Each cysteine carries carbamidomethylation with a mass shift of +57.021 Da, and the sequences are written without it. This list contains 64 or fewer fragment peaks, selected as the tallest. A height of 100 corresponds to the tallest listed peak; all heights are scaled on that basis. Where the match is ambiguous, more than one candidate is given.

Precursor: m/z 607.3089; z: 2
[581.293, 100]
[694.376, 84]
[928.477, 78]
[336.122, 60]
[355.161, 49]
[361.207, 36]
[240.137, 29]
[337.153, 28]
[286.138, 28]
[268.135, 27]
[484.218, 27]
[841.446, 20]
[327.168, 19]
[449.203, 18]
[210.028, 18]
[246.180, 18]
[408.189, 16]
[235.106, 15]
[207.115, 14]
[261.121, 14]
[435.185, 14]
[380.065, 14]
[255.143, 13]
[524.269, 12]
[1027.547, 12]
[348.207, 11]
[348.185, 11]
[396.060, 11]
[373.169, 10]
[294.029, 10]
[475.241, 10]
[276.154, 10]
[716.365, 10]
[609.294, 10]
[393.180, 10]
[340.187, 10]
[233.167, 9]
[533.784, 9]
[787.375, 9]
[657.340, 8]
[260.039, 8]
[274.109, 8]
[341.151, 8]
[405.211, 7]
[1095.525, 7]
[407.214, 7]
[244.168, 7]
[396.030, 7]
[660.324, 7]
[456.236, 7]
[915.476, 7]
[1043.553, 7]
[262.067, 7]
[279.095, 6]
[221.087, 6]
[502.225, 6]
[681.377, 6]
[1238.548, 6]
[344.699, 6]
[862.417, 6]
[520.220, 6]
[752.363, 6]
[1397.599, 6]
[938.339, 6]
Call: EGVSFLGYDVK
Certainty: 99%
Modifications: none
Elemental formula: C56H84N12O18
Precursor error: +0.5 ppm
Intensity explained: 50%
Bonds covered: 8 of 10
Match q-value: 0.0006
Residues the ladder does not order: E1-G2, V10-K11
Fragment matches: 246.180 (y2) | 361.207 (y3) | 524.269 (y4) | 581.293 (y5) | 694.376 (y6) | 841.446 (y7) | 928.477 (y8) | 1027.547 (y9) | 286.138 (b3) | 373.169 (b4) | 533.784 (y10-H2O²⁺) | 355.161 (b4-H2O) | 502.225 (b5-H2O) | 207.115 (int(SF-CO)) | 235.106 (int(SF)) | 279.095 (int(YD)) | 405.211 (int(SFLG)) | 435.185 (int(GYDV)) | 449.203 (int(LGYD))

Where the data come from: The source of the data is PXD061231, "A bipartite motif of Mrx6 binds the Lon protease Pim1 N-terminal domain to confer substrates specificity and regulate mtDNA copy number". Derived from Saccharomyces cerevisiae. Conditions of this sample: material: mitochondria. Peptides were produced with trypsin as the protease. The spectra were recorded on impact II. Fragment peaks have been charge-reduced to 1+ wherever their charge could be determined.